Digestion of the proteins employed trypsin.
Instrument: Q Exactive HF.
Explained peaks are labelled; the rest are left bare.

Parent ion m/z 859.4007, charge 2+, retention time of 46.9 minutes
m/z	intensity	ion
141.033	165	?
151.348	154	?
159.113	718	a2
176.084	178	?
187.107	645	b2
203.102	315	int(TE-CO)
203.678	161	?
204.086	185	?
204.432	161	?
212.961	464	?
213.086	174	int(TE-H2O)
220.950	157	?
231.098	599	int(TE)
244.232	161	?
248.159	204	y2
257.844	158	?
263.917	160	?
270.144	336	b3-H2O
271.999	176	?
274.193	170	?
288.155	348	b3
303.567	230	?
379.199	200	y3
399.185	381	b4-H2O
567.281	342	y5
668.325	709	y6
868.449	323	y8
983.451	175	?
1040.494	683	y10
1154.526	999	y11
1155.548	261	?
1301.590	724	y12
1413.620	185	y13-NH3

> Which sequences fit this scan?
{"SVTEFNGDTVTSTMTK": "near certain"}